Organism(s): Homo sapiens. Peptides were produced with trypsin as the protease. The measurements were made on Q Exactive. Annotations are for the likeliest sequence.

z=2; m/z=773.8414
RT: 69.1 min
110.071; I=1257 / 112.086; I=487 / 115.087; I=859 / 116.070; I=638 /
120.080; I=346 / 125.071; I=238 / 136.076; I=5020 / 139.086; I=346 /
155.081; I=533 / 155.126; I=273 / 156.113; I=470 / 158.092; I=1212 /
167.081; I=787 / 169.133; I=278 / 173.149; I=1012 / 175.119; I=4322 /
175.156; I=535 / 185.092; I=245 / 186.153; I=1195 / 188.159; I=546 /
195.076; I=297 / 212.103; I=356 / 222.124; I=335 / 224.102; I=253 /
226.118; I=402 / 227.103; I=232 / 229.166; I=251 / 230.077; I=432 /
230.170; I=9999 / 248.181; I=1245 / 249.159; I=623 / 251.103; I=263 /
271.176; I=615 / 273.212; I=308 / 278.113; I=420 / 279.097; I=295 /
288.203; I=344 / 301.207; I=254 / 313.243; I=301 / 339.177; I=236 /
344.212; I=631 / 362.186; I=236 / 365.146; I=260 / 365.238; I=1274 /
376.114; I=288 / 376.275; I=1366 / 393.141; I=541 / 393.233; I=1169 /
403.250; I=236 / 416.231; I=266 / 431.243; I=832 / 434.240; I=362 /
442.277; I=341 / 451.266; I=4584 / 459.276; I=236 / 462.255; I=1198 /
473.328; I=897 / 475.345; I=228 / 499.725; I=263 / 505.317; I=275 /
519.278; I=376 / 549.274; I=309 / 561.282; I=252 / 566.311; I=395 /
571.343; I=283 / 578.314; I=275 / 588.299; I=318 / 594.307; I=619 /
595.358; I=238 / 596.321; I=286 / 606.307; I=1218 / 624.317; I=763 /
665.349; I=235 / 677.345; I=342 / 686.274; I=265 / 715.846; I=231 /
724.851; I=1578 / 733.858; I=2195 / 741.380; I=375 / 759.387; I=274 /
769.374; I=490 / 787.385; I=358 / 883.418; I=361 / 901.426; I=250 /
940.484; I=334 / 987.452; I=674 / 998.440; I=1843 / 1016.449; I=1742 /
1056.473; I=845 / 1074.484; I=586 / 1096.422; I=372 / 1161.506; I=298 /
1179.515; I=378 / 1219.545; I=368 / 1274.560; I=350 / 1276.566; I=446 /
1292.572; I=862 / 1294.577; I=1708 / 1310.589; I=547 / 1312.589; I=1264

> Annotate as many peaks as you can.
175.119,y1 +R
288.203,y2 +L
451.266,y3 +Y
987.452,y8
393.233,b1 +[TMT6plex]-Y
1096.422,b7
158.092,y1-17
271.176,y2-17
434.240,y3-17
1056.473,y9-98
462.255,b2-98
519.278,b3-98
606.307,b4-98
686.274,b4-18
769.374,b5-98
883.418,b6-98
998.440,b7-98
1161.506,b8-98
365.238,a1
724.851,parent-98^2+
365.146,internal SYN
393.141,internal YND
112.086,R-17 immonium
136.076,Y immonium
230.170,cleaved tag

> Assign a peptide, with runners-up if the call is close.
1) [TMT6plex]-YS[Phospho]GSYNDYLR | very high, 99%

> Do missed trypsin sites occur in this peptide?
No.

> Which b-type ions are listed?
b1 and b7.